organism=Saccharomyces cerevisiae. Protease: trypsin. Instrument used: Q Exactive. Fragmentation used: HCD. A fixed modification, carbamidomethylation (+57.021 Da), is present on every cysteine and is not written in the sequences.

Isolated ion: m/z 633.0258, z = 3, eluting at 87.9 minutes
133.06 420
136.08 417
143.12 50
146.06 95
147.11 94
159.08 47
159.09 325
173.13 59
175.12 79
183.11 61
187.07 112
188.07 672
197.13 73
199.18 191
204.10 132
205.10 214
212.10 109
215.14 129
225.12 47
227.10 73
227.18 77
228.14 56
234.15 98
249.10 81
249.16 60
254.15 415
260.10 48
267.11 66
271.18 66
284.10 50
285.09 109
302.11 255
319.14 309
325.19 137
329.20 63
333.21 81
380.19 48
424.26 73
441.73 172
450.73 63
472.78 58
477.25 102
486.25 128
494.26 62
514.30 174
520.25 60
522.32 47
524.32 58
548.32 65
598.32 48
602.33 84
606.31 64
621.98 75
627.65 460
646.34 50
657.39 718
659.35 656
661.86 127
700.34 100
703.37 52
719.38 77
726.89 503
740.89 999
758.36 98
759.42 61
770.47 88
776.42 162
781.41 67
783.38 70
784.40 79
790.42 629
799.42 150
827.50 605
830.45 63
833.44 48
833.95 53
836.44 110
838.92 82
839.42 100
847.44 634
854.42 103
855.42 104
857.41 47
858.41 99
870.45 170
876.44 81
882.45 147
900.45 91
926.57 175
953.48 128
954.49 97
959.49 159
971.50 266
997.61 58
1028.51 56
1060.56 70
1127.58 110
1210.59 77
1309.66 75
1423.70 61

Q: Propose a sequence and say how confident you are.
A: YIGHSAAVTAVGLPNIVSK
Confidence: 99%
Also possible: none

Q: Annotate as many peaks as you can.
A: 136.08 [immonium Y], 147.11 [y1], 215.14 [y4-NH3^2+], 228.14 [internal-AVG], 234.15 [y2], 249.16 [a2], 325.19 [internal-LPN], 329.20 [y6^2+], 333.21 [y3], 424.26 [internal-PNIV], 441.73 [b9-H2O^2+], 450.73 [b9^2+], 477.25 [b10-H2O^2+], 486.25 [b10^2+], 657.39 [y6], 700.34 [b7], 770.47 [y7], 781.41 [b8-H2O], 799.42 [b8], 827.50 [y8], 882.45 [b9-H2O], 900.45 [b9], 926.57 [y9], 953.48 [b10-H2O], 971.50 [b10], 997.61 [y10], 1127.58 [b12]

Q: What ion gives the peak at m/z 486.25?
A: m/z 486.25 is b10^2+: the first 10 residues (YIGHSAAVTA), charge 2+.

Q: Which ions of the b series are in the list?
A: b7, b8, b9, b10 and b12.

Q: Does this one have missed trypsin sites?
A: None were missed.

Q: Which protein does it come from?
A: U3 small nucleolar RNA-associated protein 13 (UTP13, Q05946), residues 430 to 448.